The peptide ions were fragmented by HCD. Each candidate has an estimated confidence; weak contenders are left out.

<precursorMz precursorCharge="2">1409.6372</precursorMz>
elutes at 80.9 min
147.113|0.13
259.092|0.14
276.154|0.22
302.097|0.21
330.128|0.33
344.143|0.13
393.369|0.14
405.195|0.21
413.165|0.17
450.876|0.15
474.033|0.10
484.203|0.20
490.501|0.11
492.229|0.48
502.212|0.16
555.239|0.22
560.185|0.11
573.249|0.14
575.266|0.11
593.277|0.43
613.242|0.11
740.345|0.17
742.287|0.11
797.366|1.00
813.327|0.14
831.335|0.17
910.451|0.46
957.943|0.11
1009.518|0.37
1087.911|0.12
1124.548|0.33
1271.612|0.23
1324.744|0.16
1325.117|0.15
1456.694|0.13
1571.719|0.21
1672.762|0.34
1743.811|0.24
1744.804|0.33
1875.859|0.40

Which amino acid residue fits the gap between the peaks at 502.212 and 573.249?
Delta = 71.037; match: alanine (A) (residue mass 71.037).

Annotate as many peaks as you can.
y(1): 147.113
int. EE: 259.092
y(2): 276.154
int. DDA: 302.097
int. AEE: 330.128
int. IDD: 344.143
y(3): 405.195
b(5)-H2O: 484.203
y(4): 492.229
b(5): 502.212
b(6)-H2O: 555.239
b(6): 573.249
y(5)-H2O: 575.266
y(5): 593.277
y(6): 740.345
y(7): 797.366
b(8)-H2O: 813.327
b(8): 831.335
y(8): 910.451
y(9): 1009.518
y(10): 1124.548
y(11): 1271.612
y(13): 1456.694
y(14): 1571.719
y(15): 1672.762
y(16): 1743.811
y(16) isotope: 1744.804

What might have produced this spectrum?
1) ASIDDAEELMATDNAFDVLGFTSEEK, probability 99%

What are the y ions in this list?
y1, y2, y3, y4, y5, y6, y7, y8, y9, y10, y11, y13, y14, y15 and y16.

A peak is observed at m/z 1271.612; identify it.
That peak, m/z 1271.612, is y(11): the last 11 residues (FDVLGFTSEEK), charge 1+.

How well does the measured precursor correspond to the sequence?
By calculation the m/z is 1409.6342, which means an error of +2.1 ppm.